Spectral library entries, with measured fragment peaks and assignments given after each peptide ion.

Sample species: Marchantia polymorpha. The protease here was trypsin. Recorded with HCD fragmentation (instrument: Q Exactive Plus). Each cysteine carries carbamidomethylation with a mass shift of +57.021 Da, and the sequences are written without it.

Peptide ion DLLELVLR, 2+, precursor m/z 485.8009
101.155 | 2; 102.055 | 2 "imm(E)"; 120.081 | 8; 129.102 | 2;
136.075 | 5; 140.956 | 2; 141.102 | 4; 141.195 | 2;
147.113 | 2; 175.118 | 16 "y1"; 183.112 | 7; 184.096 | 2;
185.165 | 2; 201.123 | 100 "a2"; 201.139 | 2; 211.333 | 2;
215.138 | 11 "internal-LE-CO"; 229.117 | 46 "b2"; 243.133 | 11 "internal-LE"; 266.847 | 2;
267.241 | 2; 271.175 | 5 "y2-NH3"; 288.202 | 6 "y2"; 294.181 | 3;
296.195 | 3; 324.192 | 2 "b3-H2O"; 342.201 | 6 "b3"; 348.534 | 2;
356.215 | 5 "internal-LLE"; 370.240 | 2 "y3-NH3"; 371.744 | 2 "y6++"; 387.269 | 11 "y3";
471.243 | 3 "b4"; 473.670 | 2; 500.354 | 42 "y4"; 532.285 | 3;
611.383 | 5 "y5-H2O"; 629.395 | 66 "y5"; 679.354 | 4; 742.479 | 60 "y6"
How sure: 99%

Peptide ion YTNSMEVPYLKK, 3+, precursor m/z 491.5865
102.055 | 14 "imm(E)"; 104.053 | 13 "imm(M)"; 120.081 | 16; 129.102 | 44 "y1-H2O";
130.086 | 10 "y1-NH3"; 136.075 | 100 "imm(Y)"; 147.112 | 15 "y1"; 192.101 | 26;
201.122 | 6; 202.082 | 9 "internal-NS"; 216.097 | 7 "internal-TN"; 223.107 | 25;
233.128 | 13 "internal-PY-CO"; 237.122 | 27 "a2"; 242.185 | 18 "internal-LK"; 251.102 | 10;
261.122 | 31 "internal-PY"; 265.117 | 11 "b2"; 275.207 | 19 "y2"; 285.119 | 7 "internal-TNS-H2O";
303.130 | 7 "internal-TNS"; 315.701 | 9; 324.706 | 46 "y5++"; 348.121 | 7 "internal-SME";
372.716 | 7; 374.205 | 23 "internal-PYL"; 388.289 | 15 "y3"; 466.190 | 9 "b4";
502.300 | 12 "internal-PYLK"; 551.353 | 19 "y4"; 579.219 | 6 "b5-H2O"; 583.284 | 13;
619.339 | 12; 648.405 | 78 "y5"; 708.262 | 8 "b6-H2O"; 726.276 | 8 "b6";
730.348 | 12; 732.422 | 17; 747.471 | 15 "y6"; 876.516 | 11 "y7"
How sure: 99%

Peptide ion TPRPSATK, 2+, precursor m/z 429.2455
110.070 | 11; 129.100 | 34; 129.111 | 3; 130.084 | 21 "y1-NH3";
130.095 | 2; 147.113 | 29 "y1"; 149.045 | 4; 167.055 | 15;
175.117 | 3; 181.106 | 2; 209.104 | 6; 225.042 | 4;
230.150 | 3 "y2-H2O"; 248.160 | 9 "y2"; 338.145 | 2; 341.016 | 6;
342.996 | 3; 355.205 | 3 "b3"; 359.028 | 100; 370.208 | 2 "y7-NH3++";
378.721 | 8 "y7++"; 398.227 | 7; 407.232 | 40; 411.236 | 2;
420.240 | 9 "precursor-H2O++"; 503.286 | 3 "y5"; 538.313 | 2; 539.298 | 3 "b5";
566.305 | 5; 582.336 | 8 "a6"; 610.331 | 19 "b6"; 639.358 | 4;
649.344 | 3; 667.351 | 11; 668.364 | 2; 683.385 | 6 "a7";
693.369 | 5 "b7-H2O"; 711.378 | 19 "b7"; 729.390 | 5; 756.446 | 2
How sure: 99%

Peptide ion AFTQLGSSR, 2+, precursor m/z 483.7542
101.071 | 9 "imm(Q)"; 102.055 | 6; 104.053 | 21; 110.072 | 7;
119.081 | 9; 120.081 | 76 "imm(F)"; 129.102 | 13; 147.113 | 8;
175.119 | 21 "y1"; 191.117 | 91 "a2"; 199.180 | 15; 212.103 | 13 "internal-TQ-H2O";
219.112 | 41 "b2"; 227.175 | 9; 230.113 | 30 "internal-TQ"; 267.109 | 7;
275.141 | 9; 315.172 | 9 "y6-H2O++"; 319.176 | 9; 320.159 | 10 "b3";
335.661 | 18; 349.181 | 8 "y3"; 355.245 | 8; 365.695 | 9 "y7-H2O++";
406.203 | 100 "y4"; 430.207 | 10 "b4-H2O"; 439.227 | 18 "y8-H2O++"; 452.224 | 8;
456.293 | 35; 466.235 | 11; 474.752 | 12 "precursor-H2O++"; 519.288 | 98 "y5";
549.277 | 29; 630.319 | 14 "y6-NH3"; 647.346 | 42 "y6"; 677.332 | 19;
741.335 | 20; 748.393 | 89 "y7"; 749.410 | 16; 758.372 | 7
How sure: 99%